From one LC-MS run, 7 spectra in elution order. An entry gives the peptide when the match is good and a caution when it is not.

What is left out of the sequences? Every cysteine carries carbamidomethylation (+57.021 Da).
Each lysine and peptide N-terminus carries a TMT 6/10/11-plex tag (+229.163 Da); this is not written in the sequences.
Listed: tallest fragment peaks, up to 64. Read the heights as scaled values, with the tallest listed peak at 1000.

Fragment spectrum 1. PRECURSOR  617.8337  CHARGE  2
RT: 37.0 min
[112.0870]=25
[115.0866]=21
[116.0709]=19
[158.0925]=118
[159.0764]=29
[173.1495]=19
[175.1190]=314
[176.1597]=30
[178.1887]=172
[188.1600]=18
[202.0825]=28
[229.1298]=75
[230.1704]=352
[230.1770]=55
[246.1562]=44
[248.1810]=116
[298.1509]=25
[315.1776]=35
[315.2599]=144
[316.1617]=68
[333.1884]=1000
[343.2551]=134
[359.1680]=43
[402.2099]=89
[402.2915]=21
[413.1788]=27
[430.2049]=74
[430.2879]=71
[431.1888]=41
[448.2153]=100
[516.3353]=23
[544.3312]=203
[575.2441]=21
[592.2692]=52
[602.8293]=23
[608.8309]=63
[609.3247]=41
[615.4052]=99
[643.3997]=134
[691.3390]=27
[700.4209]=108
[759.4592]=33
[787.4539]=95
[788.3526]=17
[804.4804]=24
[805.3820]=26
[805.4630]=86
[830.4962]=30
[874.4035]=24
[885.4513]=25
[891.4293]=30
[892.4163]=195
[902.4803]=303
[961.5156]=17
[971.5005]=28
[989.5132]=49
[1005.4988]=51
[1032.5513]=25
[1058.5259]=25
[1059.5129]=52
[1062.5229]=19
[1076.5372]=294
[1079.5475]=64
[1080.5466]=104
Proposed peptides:
#1 ISNVGSN(+0.98)SAR (near certain)
PTMs: deamidation on N7
Theoretical neutral mass: 1233.6516 Da
Precursor error: +1.0 ppm
Fragment assignments:
[112.0870]=25 [R-NH3 immonium]
[115.0866]=21 [?]
[116.0709]=19 [?]
[158.0925]=118 [y1-NH3]
[159.0764]=29 [internal SA]
[173.1495]=19 [?]
[175.1190]=314 [y1]
[176.1597]=30 [?]
[178.1887]=172 [?]
[188.1600]=18 [?]
[202.0825]=28 [internal SN]
[229.1298]=75 [y2-NH3]
[230.1704]=352 [intact tag]
[230.1770]=55 [?]
[246.1562]=44 [y2]
[248.1810]=116 [?]
[298.1509]=25 [?]
[315.1776]=35 [y3-H2O]
[315.2599]=144 [a1]
[316.1617]=68 [y3-NH3]
[333.1884]=1000 [y3]
[343.2551]=134 [b1]
[359.1680]=43 [?]
[402.2099]=89 [?]
[402.2915]=21 [a2]
[413.1788]=27 [?]
[430.2049]=74 [y4-H2O]
[430.2879]=71 [b2]
[431.1888]=41 [y4-NH3]
[448.2153]=100 [y4]
[516.3353]=23 [a3]
[544.3312]=203 [b3]
[575.2441]=21 [y6-NH3]
[592.2692]=52 [y6]
[602.8293]=23 [?]
[608.8309]=63 [parent-H2O^2]
[609.3247]=41 [parent-NH3^2]
[615.4052]=99 [a4]
[643.3997]=134 [b4]
[691.3390]=27 [y7]
[700.4209]=108 [b5]
[759.4592]=33 [a6]
[787.4539]=95 [b6]
[788.3526]=17 [y8-NH3]
[804.4804]=24 [?]
[805.3820]=26 [y8]
[805.4630]=86 [?]
[830.4962]=30 [?]
[874.4035]=24 [y9-H2O]
[885.4513]=25 [b7-NH3]
[891.4293]=30 [?]
[892.4163]=195 [y9]
[902.4803]=303 [b7]
[961.5156]=17 [a8]
[971.5005]=28 [b8-H2O]
[989.5132]=49 [b8]
[1005.4988]=51 [?]
[1032.5513]=25 [?]
[1058.5259]=25 [?]
[1059.5129]=52 [?]
[1062.5229]=19 [?]
[1076.5372]=294 [?]
[1079.5475]=64 [?]
[1080.5466]=104 [?]

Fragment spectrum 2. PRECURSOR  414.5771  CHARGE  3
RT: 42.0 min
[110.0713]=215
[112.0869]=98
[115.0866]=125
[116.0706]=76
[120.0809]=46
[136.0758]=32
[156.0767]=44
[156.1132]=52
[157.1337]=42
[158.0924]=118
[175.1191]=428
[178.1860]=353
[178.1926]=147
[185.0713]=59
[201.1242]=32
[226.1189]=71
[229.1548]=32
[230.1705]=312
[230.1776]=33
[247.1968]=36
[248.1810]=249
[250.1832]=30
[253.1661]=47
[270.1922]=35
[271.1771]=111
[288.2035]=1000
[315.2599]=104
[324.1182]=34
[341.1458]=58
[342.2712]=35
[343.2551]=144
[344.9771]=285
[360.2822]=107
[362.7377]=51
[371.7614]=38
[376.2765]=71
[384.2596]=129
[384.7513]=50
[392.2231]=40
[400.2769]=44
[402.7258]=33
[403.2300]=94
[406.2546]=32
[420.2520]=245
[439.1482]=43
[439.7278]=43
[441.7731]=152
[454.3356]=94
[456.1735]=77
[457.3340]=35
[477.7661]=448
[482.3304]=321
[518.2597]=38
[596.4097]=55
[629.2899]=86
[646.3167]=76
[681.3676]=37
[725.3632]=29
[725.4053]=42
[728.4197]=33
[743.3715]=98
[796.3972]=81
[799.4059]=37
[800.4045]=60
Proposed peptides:
#1 LRPQDDIR (near certain)
PTMs: only the fixed ones
Theoretical neutral mass: 1240.7091 Da
Precursor error: +0.3 ppm
Fragment assignments:
[110.0713]=215 [?]
[112.0869]=98 [R-NH3 immonium]
[115.0866]=125 [?]
[116.0706]=76 [?]
[120.0809]=46 [?]
[136.0758]=32 [?]
[156.0767]=44 [?]
[156.1132]=52 [?]
[157.1337]=42 [?]
[158.0924]=118 [y1-NH3]
[175.1191]=428 [y1]
[178.1860]=353 [?]
[178.1926]=147 [?]
[185.0713]=59 [?]
[201.1242]=32 [?]
[226.1189]=71 [internal PQ]
[229.1548]=32 [?]
[230.1705]=312 [intact tag]
[230.1776]=33 [?]
[247.1968]=36 [?]
[248.1810]=249 [?]
[250.1832]=30 [b2^2]
[253.1661]=47 [?]
[270.1922]=35 [y2-H2O]
[271.1771]=111 [y2-NH3]
[288.2035]=1000 [y2]
[315.2599]=104 [a1]
[324.1182]=34 [?]
[341.1458]=58 [internal PQD]
[342.2712]=35 [?]
[343.2551]=144 [b1]
[344.9771]=285 [?]
[360.2822]=107 [?]
[362.7377]=51 [b4^2]
[371.7614]=38 [?]
[376.2765]=71 [?]
[384.2596]=129 [?]
[384.7513]=50 [?]
[392.2231]=40 [?]
[400.2769]=44 [?]
[402.7258]=33 [?]
[403.2300]=94 [y3]
[406.2546]=32 [?]
[420.2520]=245 [b5^2]
[439.1482]=43 [?]
[439.7278]=43 [?]
[441.7731]=152 [?]
[454.3356]=94 [?]
[456.1735]=77 [internal PQDD]
[457.3340]=35 [?]
[477.7661]=448 [b6^2]
[482.3304]=321 [b2-NH3]
[518.2597]=38 [y4]
[596.4097]=55 [b3]
[629.2899]=86 [y5-NH3]
[646.3167]=76 [y5]
[681.3676]=37 [?]
[725.3632]=29 [y6-H2O]
[725.4053]=42 [?]
[728.4197]=33 [?]
[743.3715]=98 [y6]
[796.3972]=81 [?]
[799.4059]=37 [?]
[800.4045]=60 [?]

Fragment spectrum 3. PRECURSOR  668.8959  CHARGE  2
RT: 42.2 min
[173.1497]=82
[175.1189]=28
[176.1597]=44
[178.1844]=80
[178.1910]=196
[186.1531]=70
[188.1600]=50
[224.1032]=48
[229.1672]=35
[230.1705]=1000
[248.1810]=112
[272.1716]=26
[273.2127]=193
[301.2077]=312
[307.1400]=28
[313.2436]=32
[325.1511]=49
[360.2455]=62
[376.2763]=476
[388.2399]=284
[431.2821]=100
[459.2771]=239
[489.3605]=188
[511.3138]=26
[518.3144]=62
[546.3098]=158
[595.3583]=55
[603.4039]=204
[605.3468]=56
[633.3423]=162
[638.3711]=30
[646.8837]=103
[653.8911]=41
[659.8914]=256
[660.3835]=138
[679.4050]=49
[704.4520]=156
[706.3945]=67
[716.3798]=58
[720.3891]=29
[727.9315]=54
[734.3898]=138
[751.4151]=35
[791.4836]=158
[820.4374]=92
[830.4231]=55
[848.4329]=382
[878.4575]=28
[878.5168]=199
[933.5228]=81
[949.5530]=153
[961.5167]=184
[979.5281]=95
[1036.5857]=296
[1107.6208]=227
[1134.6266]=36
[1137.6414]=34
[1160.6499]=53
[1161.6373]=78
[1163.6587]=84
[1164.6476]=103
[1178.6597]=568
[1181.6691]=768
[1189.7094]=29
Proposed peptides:
#1 ASASSTNLK (near certain)
PTMs: only the fixed ones
Theoretical neutral mass: 1335.7764 Da
Precursor error: +0.7 ppm
Fragment assignments:
[173.1497]=82 [?]
[175.1189]=28 [?]
[176.1597]=44 [?]
[178.1844]=80 [?]
[178.1910]=196 [?]
[186.1531]=70 [?]
[188.1600]=50 [?]
[224.1032]=48 [?]
[229.1672]=35 [?]
[230.1705]=1000 [intact tag]
[248.1810]=112 [?]
[272.1716]=26 [?]
[273.2127]=193 [a1]
[301.2077]=312 [b1]
[307.1400]=28 [?]
[313.2436]=32 [?]
[325.1511]=49 [?]
[360.2455]=62 [a2]
[376.2763]=476 [y1]
[388.2399]=284 [b2]
[431.2821]=100 [a3]
[459.2771]=239 [b3]
[489.3605]=188 [y2]
[511.3138]=26 [?]
[518.3144]=62 [a4]
[546.3098]=158 [b4]
[595.3583]=55 [?]
[603.4039]=204 [y3]
[605.3468]=56 [a5]
[633.3423]=162 [b5]
[638.3711]=30 [?]
[646.8837]=103 [?]
[653.8911]=41 [?]
[659.8914]=256 [parent-H2O^2]
[660.3835]=138 [parent-NH3^2]
[679.4050]=49 [?]
[704.4520]=156 [y4]
[706.3945]=67 [a6]
[716.3798]=58 [b6-H2O]
[720.3891]=29 [?]
[727.9315]=54 [?]
[734.3898]=138 [b6]
[751.4151]=35 [?]
[791.4836]=158 [y5]
[820.4374]=92 [a7]
[830.4231]=55 [b7-H2O]
[848.4329]=382 [b7]
[878.4575]=28 [?]
[878.5168]=199 [y6]
[933.5228]=81 [a8]
[949.5530]=153 [y7]
[961.5167]=184 [b8]
[979.5281]=95 [?]
[1036.5857]=296 [y8]
[1107.6208]=227 [?]
[1134.6266]=36 [?]
[1137.6414]=34 [?]
[1160.6499]=53 [?]
[1161.6373]=78 [?]
[1163.6587]=84 [?]
[1164.6476]=103 [?]
[1178.6597]=568 [?]
[1181.6691]=768 [?]
[1189.7094]=29 [?]

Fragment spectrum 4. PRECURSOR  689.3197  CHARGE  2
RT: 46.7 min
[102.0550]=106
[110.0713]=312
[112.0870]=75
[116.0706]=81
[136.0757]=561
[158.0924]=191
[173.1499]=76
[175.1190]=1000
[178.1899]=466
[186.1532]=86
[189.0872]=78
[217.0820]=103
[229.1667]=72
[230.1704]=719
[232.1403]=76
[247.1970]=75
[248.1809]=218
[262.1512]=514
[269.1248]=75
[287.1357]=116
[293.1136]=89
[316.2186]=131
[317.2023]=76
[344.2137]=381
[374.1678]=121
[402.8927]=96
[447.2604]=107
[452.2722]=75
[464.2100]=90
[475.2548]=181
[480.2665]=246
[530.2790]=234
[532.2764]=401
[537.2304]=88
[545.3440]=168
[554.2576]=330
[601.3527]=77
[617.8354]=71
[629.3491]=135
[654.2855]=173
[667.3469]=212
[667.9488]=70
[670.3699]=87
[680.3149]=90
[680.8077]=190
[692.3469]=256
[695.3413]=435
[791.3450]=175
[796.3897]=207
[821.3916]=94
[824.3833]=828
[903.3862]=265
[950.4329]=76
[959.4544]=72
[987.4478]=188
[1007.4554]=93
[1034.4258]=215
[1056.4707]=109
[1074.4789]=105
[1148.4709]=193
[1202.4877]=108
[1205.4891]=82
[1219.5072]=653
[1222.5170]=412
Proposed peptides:
#1 NMGYEYSER (near certain)
PTMs: only the fixed ones
Theoretical neutral mass: 1376.6234 Da
Precursor error: +1.1 ppm
Fragment assignments:
[102.0550]=106 [E immonium]
[110.0713]=312 [?]
[112.0870]=75 [R-NH3 immonium]
[116.0706]=81 [?]
[136.0757]=561 [Y immonium]
[158.0924]=191 [y1-NH3]
[173.1499]=76 [?]
[175.1190]=1000 [y1]
[178.1899]=466 [?]
[186.1532]=86 [?]
[189.0872]=78 [internal SE-CO]
[217.0820]=103 [internal SE]
[229.1667]=72 [?]
[230.1704]=719 [intact tag]
[232.1403]=76 [?]
[247.1970]=75 [?]
[248.1809]=218 [?]
[262.1512]=514 [?]
[269.1248]=75 [?]
[287.1357]=116 [y2-NH3]
[293.1136]=89 [internal YE]
[316.2186]=131 [a1]
[317.2023]=76 [?]
[344.2137]=381 [b1]
[374.1678]=121 [y3-NH3]
[402.8927]=96 [?]
[447.2604]=107 [a2]
[452.2722]=75 [?]
[464.2100]=90 [?]
[475.2548]=181 [b2]
[480.2665]=246 [?]
[530.2790]=234 [?]
[532.2764]=401 [b3]
[537.2304]=88 [y4-NH3]
[545.3440]=168 [?]
[554.2576]=330 [y4]
[601.3527]=77 [?]
[617.8354]=71 [?]
[629.3491]=135 [?]
[654.2855]=173 [?]
[667.3469]=212 [a4]
[667.9488]=70 [?]
[670.3699]=87 [?]
[680.3149]=90 [parent-H2O^2]
[680.8077]=190 [parent-NH3^2]
[692.3469]=256 [?]
[695.3413]=435 [b4]
[791.3450]=175 [?]
[796.3897]=207 [a5]
[821.3916]=94 [?]
[824.3833]=828 [b5]
[903.3862]=265 [y7]
[950.4329]=76 [?]
[959.4544]=72 [a6]
[987.4478]=188 [b6]
[1007.4554]=93 [?]
[1034.4258]=215 [y8]
[1056.4707]=109 [b7-H2O]
[1074.4789]=105 [b7]
[1148.4709]=193 [?]
[1202.4877]=108 [?]
[1205.4891]=82 [?]
[1219.5072]=653 [?]
[1222.5170]=412 [?]

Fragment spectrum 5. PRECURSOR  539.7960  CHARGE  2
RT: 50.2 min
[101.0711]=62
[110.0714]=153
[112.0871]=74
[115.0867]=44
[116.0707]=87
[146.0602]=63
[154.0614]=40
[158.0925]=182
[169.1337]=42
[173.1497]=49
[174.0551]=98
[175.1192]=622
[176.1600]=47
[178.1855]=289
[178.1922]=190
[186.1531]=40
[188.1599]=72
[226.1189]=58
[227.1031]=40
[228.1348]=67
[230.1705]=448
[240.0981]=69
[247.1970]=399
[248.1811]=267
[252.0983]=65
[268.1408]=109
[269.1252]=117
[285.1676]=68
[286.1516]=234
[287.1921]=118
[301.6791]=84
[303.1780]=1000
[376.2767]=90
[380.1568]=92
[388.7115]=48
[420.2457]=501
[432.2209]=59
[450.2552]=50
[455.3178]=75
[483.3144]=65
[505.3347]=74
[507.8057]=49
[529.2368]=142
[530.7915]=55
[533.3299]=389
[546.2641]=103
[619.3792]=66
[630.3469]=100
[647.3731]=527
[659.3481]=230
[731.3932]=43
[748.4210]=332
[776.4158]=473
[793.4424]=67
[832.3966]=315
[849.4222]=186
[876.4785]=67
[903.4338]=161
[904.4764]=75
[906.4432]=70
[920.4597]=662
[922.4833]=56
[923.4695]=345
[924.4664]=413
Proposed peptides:
#1 W(+3.99)IAGDQR (likely)
#2 W(+3.99)IADGQR (long shot)
The peaks leave doubt about the order of one residue pair.
Fragment assignments for the first candidate:
[101.0711]=62 [Q immonium]
[110.0714]=153 [?]
[112.0871]=74 [R-NH3 immonium]
[115.0867]=44 [?]
[116.0707]=87 [?]
[146.0602]=63 [?]
[154.0614]=40 [?]
[158.0925]=182 [y1-NH3]
[169.1337]=42 [?]
[173.1497]=49 [?]
[174.0551]=98 [?]
[175.1192]=622 [y1]
[176.1600]=47 [?]
[178.1855]=289 [?]
[178.1922]=190 [?]
[186.1531]=40 [?]
[188.1599]=72 [?]
[226.1189]=58 [?]
[227.1031]=40 [?]
[228.1348]=67 [?]
[230.1705]=448 [intact tag]
[240.0981]=69 [?]
[247.1970]=399 [?]
[248.1811]=267 [?]
[252.0983]=65 [?]
[268.1408]=109 [?]
[269.1252]=117 [?]
[285.1676]=68 [y2-H2O]
[286.1516]=234 [y2-NH3]
[287.1921]=118 [?]
[301.6791]=84 [?]
[303.1780]=1000 [y2]
[376.2767]=90 [?]
[380.1568]=92 [?]
[388.7115]=48 [?]
[420.2457]=501 [b1]
[432.2209]=59 [?]
[450.2552]=50 [?]
[455.3178]=75 [?]
[483.3144]=65 [?]
[505.3347]=74 [a2]
[507.8057]=49 [?]
[529.2368]=142 [y5-NH3]
[530.7915]=55 [parent-H2O^2]
[533.3299]=389 [b2]
[546.2641]=103 [y5]
[619.3792]=66 [?]
[630.3469]=100 [?]
[647.3731]=527 [?]
[659.3481]=230 [y6]
[731.3932]=43 [?]
[748.4210]=332 [a5]
[776.4158]=473 [b5]
[793.4424]=67 [?]
[832.3966]=315 [?]
[849.4222]=186 [?]
[876.4785]=67 [a6]
[903.4338]=161 [?]
[904.4764]=75 [b6]
[906.4432]=70 [?]
[920.4597]=662 [?]
[922.4833]=56 [?]
[923.4695]=345 [?]
[924.4664]=413 [?]

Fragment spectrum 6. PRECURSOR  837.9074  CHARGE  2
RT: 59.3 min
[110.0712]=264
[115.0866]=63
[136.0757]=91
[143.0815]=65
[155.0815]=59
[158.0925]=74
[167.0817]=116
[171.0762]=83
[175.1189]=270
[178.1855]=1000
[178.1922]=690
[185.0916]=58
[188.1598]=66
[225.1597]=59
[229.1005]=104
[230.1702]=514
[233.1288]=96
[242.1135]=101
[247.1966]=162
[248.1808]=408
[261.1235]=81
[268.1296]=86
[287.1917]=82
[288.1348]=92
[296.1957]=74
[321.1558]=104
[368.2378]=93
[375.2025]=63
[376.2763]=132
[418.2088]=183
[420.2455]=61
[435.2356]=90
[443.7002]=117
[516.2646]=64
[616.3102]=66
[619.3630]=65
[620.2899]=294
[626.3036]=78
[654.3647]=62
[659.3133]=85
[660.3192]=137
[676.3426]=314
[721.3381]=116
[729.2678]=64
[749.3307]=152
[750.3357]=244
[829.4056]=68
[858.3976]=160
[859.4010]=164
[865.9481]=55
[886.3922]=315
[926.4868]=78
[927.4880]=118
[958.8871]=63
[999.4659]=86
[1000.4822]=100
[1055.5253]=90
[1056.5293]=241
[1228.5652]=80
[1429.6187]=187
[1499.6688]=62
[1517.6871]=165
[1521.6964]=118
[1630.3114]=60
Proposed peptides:
#1 W(+31.99)GDEHIPGSPYR (very likely)
PTMs: dioxidation on W1
Theoretical neutral mass: 1673.8001 Da
Precursor error: +0.1 ppm
Fragment assignments:
[110.0712]=264 [H immonium]
[115.0866]=63 [?]
[136.0757]=91 [Y immonium]
[143.0815]=65 [?]
[155.0815]=59 [?]
[158.0925]=74 [y1-NH3]
[167.0817]=116 [?]
[171.0762]=83 [?]
[175.1189]=270 [y1]
[178.1855]=1000 [?]
[178.1922]=690 [?]
[185.0916]=58 [?]
[188.1598]=66 [?]
[225.1597]=59 [?]
[229.1005]=104 [?]
[230.1702]=514 [intact tag]
[233.1288]=96 [?]
[242.1135]=101 [internal PGS]
[247.1966]=162 [?]
[248.1808]=408 [?]
[261.1235]=81 [?]
[268.1296]=86 [?]
[287.1917]=82 [?]
[288.1348]=92 [?]
[296.1957]=74 [?]
[321.1558]=104 [y2-NH3]
[368.2378]=93 [?]
[375.2025]=63 [?]
[376.2763]=132 [?]
[418.2088]=183 [y3-NH3]
[420.2455]=61 [a1]
[435.2356]=90 [y3]
[443.7002]=117 [?]
[516.2646]=64 [?]
[616.3102]=66 [?]
[619.3630]=65 [?]
[620.2899]=294 [b3]
[626.3036]=78 [?]
[654.3647]=62 [?]
[659.3133]=85 [y6-NH3]
[660.3192]=137 [b10-H2O^2]
[676.3426]=314 [y6]
[721.3381]=116 [a4]
[729.2678]=64 [?]
[749.3307]=152 [b4]
[750.3357]=244 [?]
[829.4056]=68 [?]
[858.3976]=160 [a5]
[859.4010]=164 [a5+i]
[865.9481]=55 [?]
[886.3922]=315 [b5]
[926.4868]=78 [y8]
[927.4880]=118 [?]
[958.8871]=63 [?]
[999.4659]=86 [b6]
[1000.4822]=100 [?]
[1055.5253]=90 [y9]
[1056.5293]=241 [?]
[1228.5652]=80 [?]
[1429.6187]=187 [?]
[1499.6688]=62 [?]
[1517.6871]=165 [?]
[1521.6964]=118 [?]
[1630.3114]=60 [?]

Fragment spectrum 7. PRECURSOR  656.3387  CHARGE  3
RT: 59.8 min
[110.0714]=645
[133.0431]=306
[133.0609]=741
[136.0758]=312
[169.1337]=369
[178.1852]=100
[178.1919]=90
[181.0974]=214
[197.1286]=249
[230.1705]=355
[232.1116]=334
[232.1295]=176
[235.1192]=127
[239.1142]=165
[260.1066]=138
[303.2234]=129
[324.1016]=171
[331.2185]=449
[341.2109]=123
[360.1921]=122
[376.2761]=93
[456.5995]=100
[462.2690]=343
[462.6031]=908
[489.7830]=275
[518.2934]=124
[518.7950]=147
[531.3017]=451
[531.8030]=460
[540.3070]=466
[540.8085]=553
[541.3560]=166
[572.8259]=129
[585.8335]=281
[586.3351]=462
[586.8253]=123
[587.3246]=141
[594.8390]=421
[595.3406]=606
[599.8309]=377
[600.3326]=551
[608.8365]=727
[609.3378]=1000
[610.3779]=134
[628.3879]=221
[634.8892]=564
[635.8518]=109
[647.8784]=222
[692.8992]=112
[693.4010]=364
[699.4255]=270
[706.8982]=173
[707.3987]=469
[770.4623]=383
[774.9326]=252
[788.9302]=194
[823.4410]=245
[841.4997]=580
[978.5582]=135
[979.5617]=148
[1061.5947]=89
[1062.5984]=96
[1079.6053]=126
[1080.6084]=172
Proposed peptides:
#1 TPLSAAAHTHPVYCVN (near certain)
PTMs: only the fixed ones
Theoretical neutral mass: 1965.9934 Da
Precursor error: +0.5 ppm
Fragment assignments:
[110.0714]=645 [H immonium]
[133.0431]=306 [C(cam) immonium]
[133.0609]=741 [y1]
[136.0758]=312 [Y immonium]
[169.1337]=369 [?]
[178.1852]=100 [?]
[178.1919]=90 [?]
[181.0974]=214 [?]
[197.1286]=249 [?]
[230.1705]=355 [intact tag]
[232.1116]=334 [?]
[232.1295]=176 [y2]
[235.1192]=127 [?]
[239.1142]=165 [?]
[260.1066]=138 [?]
[303.2234]=129 [a1]
[324.1016]=171 [?]
[331.2185]=449 [b1]
[341.2109]=123 [?]
[360.1921]=122 [internal PVY]
[376.2761]=93 [?]
[456.5995]=100 [?]
[462.2690]=343 [?]
[462.6031]=908 [?]
[489.7830]=275 [b8^2]
[518.2934]=124 [?]
[518.7950]=147 [?]
[531.3017]=451 [b9-H2O^2]
[531.8030]=460 [b9-H2O^2+i]
[540.3070]=466 [b9^2]
[540.8085]=553 [b9^2+i]
[541.3560]=166 [b3]
[572.8259]=129 [?]
[585.8335]=281 [?]
[586.3351]=462 [?]
[586.8253]=123 [?]
[587.3246]=141 [?]
[594.8390]=421 [?]
[595.3406]=606 [?]
[599.8309]=377 [b10-H2O^2]
[600.3326]=551 [b10-H2O^2+i]
[608.8365]=727 [b10^2]
[609.3378]=1000 [b10^2+i]
[610.3779]=134 [b4-H2O]
[628.3879]=221 [b4]
[634.8892]=564 [?]
[635.8518]=109 [?]
[647.8784]=222 [?]
[692.8992]=112 [?]
[693.4010]=364 [?]
[699.4255]=270 [b5]
[706.8982]=173 [b12^2]
[707.3987]=469 [?]
[770.4623]=383 [b6]
[774.9326]=252 [?]
[788.9302]=194 [?]
[823.4410]=245 [?]
[841.4997]=580 [b7]
[978.5582]=135 [b8]
[979.5617]=148 [b8+i]
[1061.5947]=89 [b9-H2O]
[1062.5984]=96 [b9-H2O+i]
[1079.6053]=126 [b9]
[1080.6084]=172 [?]

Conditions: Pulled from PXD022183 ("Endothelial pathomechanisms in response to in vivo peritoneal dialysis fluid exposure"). The sample was prepared from Homo sapiens. Micro-dissected arteriolar rings lysed in urea/thiourea/CHAPS buffer, FASP tryptic digestion, TMT 10-plex labelling, pooled, high-pH reverse-phase offline fractionation, low-pH nano-LC-MS/MS with data-dependent top-15 HCD on Orbitrap. The digesting enzyme was trypsin. Fragmentation by HCD; spectra measured on Q Exactive.